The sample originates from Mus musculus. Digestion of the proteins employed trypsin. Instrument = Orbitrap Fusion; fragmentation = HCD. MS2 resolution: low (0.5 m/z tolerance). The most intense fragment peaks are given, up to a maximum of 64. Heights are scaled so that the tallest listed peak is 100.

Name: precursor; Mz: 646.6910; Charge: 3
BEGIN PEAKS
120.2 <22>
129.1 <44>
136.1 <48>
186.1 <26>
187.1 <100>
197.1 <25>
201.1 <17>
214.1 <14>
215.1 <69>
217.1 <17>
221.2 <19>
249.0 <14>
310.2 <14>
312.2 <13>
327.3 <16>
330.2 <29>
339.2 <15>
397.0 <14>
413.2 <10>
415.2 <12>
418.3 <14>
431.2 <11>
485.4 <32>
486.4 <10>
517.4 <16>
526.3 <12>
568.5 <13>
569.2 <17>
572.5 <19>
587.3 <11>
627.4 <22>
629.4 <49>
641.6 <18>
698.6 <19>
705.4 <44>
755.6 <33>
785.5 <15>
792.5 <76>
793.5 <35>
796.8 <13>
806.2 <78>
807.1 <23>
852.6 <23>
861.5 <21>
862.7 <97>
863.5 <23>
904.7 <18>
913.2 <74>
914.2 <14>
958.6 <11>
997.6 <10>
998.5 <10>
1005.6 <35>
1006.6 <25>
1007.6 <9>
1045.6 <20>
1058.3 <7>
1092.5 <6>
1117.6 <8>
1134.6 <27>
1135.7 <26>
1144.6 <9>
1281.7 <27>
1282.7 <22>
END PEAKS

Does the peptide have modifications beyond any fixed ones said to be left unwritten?
The answer is no.

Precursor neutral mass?
Result 1937.051 Da; calc: (m/z − 1.00728) × 3.

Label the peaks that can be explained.
y4 485.4
y5 572.5
y6 629.4
y7 792.5
y7++ 397.0
y9 1005.6
y10 1134.6
y11 1281.7
y11++ 641.6
y13++ 755.6
y14++ 806.2
y15++ 862.7
y16++ 913.2
b2 215.1
y1-H2O 129.1
y10-NH3 1117.6
b2-H2O 197.1
b3-H2O 310.2
b5-H2O 526.3
a2 187.1
Imm-F 120.2
Imm-Y 136.1
y4 isotope 486.4
y7 isotope 793.5
y9 isotope 1006.6
y11 isotope 1282.7

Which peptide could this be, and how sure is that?
ITLTDLFENVYGSPLKK
Estimated confidence: very strong, 99%

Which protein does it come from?
Synapse defective 1, Rho GTPase, homolog 2 (C. elegans) (Syde2, E9PUP1), residues 387 to 403.

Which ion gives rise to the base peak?
mz=187.1; ion=a2; description=the first 2 residues (IT), charge 1+, minus CO

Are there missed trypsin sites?
1; cleavage was missed after K16.